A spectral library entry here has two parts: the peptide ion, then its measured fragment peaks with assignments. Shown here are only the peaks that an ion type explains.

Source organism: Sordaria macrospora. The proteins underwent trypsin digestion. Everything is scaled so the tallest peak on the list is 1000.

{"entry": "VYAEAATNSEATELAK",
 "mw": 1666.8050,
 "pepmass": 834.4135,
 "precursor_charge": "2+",
 "ions": [[129.1028, 136, "y(1)-18"], [130.0862, 37, "y(1)-17"], [136.0760, 557, "imm. Y"], [147.1132, 117, "y(1)"], [173.0921, 76, "internal-AT"], [201.0875, 324, "internal-AE"], [207.1127, 56, "internal-YA-28"], [218.1494, 156, "y(2)"], [235.1075, 150, "internal-YA"], [235.1442, 1000, "a(2)"], [263.1395, 926, "b(2)"], [272.1241, 300, "internal-AEA"], [331.2337, 79, "y(3)"], [334.1755, 494, "b(3)"], [343.1608, 46, "internal-AEAA"], [364.1494, 179, "internal-YAE"], [460.2784, 194, "y(4)"], [463.2203, 175, "b(4)"], [534.2553, 47, "b(5)"], [561.3223, 181, "y(5)"], [632.3607, 203, "y(6)"], [761.4065, 86, "y(7)"], [825.8915, 36, "precursor-17(2+)"], [848.4448, 246, "y(8)"], [962.4793, 488, "y(9)"], [1046.5039, 44, "y(10)-17"], [1063.5280, 900, "y(10)"], [1134.5613, 757, "y(11)"], [1188.5811, 139, "y(12)-17"], [1205.6003, 276, "y(12)"], [1388.6599, 69, "y(14)-17"]]}
Est. probability: 0.99

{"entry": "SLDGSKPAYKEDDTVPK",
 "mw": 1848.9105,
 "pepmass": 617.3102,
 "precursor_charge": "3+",
 "ions": [[129.1022, 382, "y(1)-18"], [130.0865, 17, "y(1)-17"], [136.0759, 69, "imm. Y"], [147.1129, 79, "y(1)"], [173.1284, 1000, "a(2)"], [198.1237, 29, "internal-SK-18"], [201.1237, 184, "b(2)"], [207.1122, 51, "internal-AY-28"], [216.1337, 30, "internal-SK"], [226.1553, 133, "y(2)-18"], [229.1171, 17, "internal-LD"], [235.1073, 27, "internal-AY"], [244.1655, 659, "y(2)"], [316.1497, 34, "b(3)"], [388.1814, 20, "internal-DGSK"], [444.2816, 44, "y(4)"], [460.2581, 20, "internal-KPAY"], [559.3066, 19, "y(5)"], [631.8164, 49, "y(11)(2+)"], [674.3328, 29, "y(6)"], [756.3878, 20, "b(8)"], [767.8970, 76, "y(14)(2+)"], [803.3771, 77, "y(7)"], [825.4047, 187, "y(15)(2+)"], [919.4451, 22, "b(9)"], [931.4687, 32, "y(8)"], [1047.5481, 15, "b(10)"], [1094.5304, 22, "y(9)"], [1262.6287, 174, "y(11)"], [1291.6089, 65, "b(12)"], [1388.6177, 52, "b(13)-18"], [1406.6433, 224, "b(13)"], [1631.7825, 38, "y(15)-18"]]}
Est. probability: 0.99

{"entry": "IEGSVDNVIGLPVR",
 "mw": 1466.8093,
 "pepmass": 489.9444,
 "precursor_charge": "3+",
 "ions": [[143.1180, 15, "internal-IG-28"], [169.1336, 23, "internal-PV-28"], [171.1125, 16, "internal-IG"], [175.1188, 92, "y(1)"], [197.1280, 28, "internal-PV"], [215.1391, 55, "a(2)"], [230.0776, 35, "internal-DN"], [243.1334, 46, "b(2)"], [300.1542, 13, "b(3)"], [329.1461, 38, "internal-VDN"], [354.2120, 139, "y(3)-17"], [369.1788, 12, "b(4)-18"], [371.2403, 234, "y(3)"], [387.1839, 22, "b(4)"], [468.2451, 16, "b(5)-18"], [484.3231, 67, "y(4)"], [541.3457, 1000, "y(5)"], [583.2750, 18, "b(6)-18"], [601.2834, 66, "b(6)"], [637.4056, 10, "y(6)-17"], [654.4294, 590, "y(6)"], [697.3140, 40, "b(7)-18"], [698.2937, 66, "b(7)-17"], [715.3234, 100, "b(7)"], [753.4984, 11, "y(7)"], [796.3779, 23, "b(8)-18"], [797.3634, 23, "b(8)-17"], [814.3899, 60, "b(8)"], [982.5747, 13, "y(9)"]]}
Est. probability: 0.99

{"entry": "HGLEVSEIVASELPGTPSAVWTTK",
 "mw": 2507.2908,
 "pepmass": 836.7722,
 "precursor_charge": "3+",
 "ions": [[199.0714, 45, "internal-SE-18"], [217.0813, 36, "internal-SE"], [238.1187, 16, "internal-PGT-18"], [248.1605, 18, "y(2)"], [256.1297, 85, "internal-PGT"], [270.1076, 30, "internal-ASE-18"], [288.1188, 15, "internal-ASE"], [349.2074, 36, "y(3)"], [355.1979, 27, "internal-PSAV"], [437.2133, 25, "b(4)"], [511.2499, 18, "internal-PGTPSA"], [517.2766, 11, "y(4)-18"], [535.2867, 128, "y(4)"], [541.2773, 15, "internal-PSAVW"], [623.3159, 23, "b(6)"], [634.3544, 44, "y(5)"], [705.3895, 25, "y(6)"], [734.3413, 55, "b(7)-18"], [752.3578, 308, "b(7)"], [792.4268, 30, "y(7)"], [847.4302, 17, "b(8)-18"], [865.4430, 776, "b(8)"], [889.4787, 313, "y(8)"], [946.4979, 15, "b(9)-18"], [964.5085, 524, "b(9)"], [972.5173, 75, "y(9)-18"], [990.5221, 59, "y(9)"], [1035.5435, 279, "b(10)"], [1047.5493, 57, "y(10)"], [1104.5701, 168, "b(11)-18"], [1122.5718, 54, "b(11)"], [1126.5873, 154, "y(11)-18"], [1144.6011, 1000, "y(11)"], [1233.6057, 154, "b(12)-18"], [1251.6145, 202, "b(12)"], [1257.6843, 71, "y(12)"], [1336.7015, 12, "a(13)"], [1346.6804, 13, "b(13)-18"], [1364.7045, 135, "b(13)"], [1386.7242, 13, "y(13)"]]}
Est. probability: 0.99

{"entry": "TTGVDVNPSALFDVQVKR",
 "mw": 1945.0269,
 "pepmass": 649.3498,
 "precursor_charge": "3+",
 "ions": [[157.0972, 203, "internal-GV"], [159.0770, 45, "internal-TG"], [175.1060, 276, "a(2)"], [185.0916, 131, "b(2)-18"], [187.1075, 144, "internal-VD-28"], [203.1028, 193, "b(2)"], [214.1197, 19, "internal-VN"], [215.1019, 91, "internal-VD"], [238.1193, 28, "internal-PSA-18"], [242.1138, 176, "b(3)-18"], [256.1309, 33, "internal-PSA"], [260.1249, 93, "b(3)"], [263.1031, 24, "internal-FD"], [272.1240, 182, "internal-GVD"], [303.2133, 32, "y(2)"], [329.1453, 83, "internal-DVN"], [369.2130, 35, "internal-PSAL"], [371.1942, 27, "internal-GVDV"], [373.1721, 23, "internal-TGVD"], [402.2826, 39, "y(3)"], [456.2119, 33, "b(5)-18"], [530.3420, 77, "y(4)"], [581.8292, 63, "y(10)(2+)"], [629.4094, 219, "y(5)"], [630.3574, 390, "y(11)(2+)"], [631.3110, 28, "internal-PSALFD"], [669.3195, 24, "b(7)-18"], [687.3779, 157, "y(12)(2+)"], [736.9071, 37, "y(13)(2+)"], [744.4368, 256, "y(6)"], [794.4257, 93, "y(14)(2+)"], [872.4727, 34, "y(16)(2+)"], [874.4675, 23, "y(7)-17"], [891.5043, 429, "y(7)"], [1004.5889, 422, "y(8)"], [1075.6262, 247, "y(9)"], [1162.6599, 237, "y(10)"], [1241.7004, 40, "y(11)-18"], [1242.6736, 24, "y(11)-17"], [1259.7106, 1000, "y(11)"], [1373.7446, 272, "y(12)"]]}
Est. probability: 0.99